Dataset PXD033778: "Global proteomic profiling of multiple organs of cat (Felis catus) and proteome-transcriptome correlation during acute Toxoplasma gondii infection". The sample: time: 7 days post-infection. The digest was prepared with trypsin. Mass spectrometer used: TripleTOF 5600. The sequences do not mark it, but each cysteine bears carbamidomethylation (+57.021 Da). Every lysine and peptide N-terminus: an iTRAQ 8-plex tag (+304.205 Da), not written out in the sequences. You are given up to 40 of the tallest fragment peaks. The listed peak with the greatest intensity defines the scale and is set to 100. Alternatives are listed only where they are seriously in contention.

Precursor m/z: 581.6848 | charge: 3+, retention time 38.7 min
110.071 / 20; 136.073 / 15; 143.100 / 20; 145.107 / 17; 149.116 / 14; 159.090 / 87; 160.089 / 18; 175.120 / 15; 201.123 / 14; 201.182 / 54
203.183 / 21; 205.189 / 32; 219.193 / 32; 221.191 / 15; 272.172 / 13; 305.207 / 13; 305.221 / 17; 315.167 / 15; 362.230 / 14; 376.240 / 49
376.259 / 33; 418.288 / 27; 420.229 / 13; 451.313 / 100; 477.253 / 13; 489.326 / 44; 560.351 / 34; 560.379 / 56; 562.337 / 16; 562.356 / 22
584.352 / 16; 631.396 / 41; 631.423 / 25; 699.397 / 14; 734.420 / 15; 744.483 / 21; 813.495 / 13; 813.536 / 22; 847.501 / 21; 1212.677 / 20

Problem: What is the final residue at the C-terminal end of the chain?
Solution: Lysine (K).

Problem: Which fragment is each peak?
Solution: y1 +K = 451.313 | b1 +A = 376.240 | b2 +I = 489.326 | b3 +A = 560.379 | b4 +A = 631.396 | b5 +L = 744.483 | y2-NH3 = 562.356 | b6-H2O = 813.495 | W immonium = 159.090 | intact tag = 305.207

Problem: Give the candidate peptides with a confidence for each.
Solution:
1. AIAALSFWQK, probability 99%

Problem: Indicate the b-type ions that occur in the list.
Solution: b1, b2, b3, b4 and b5.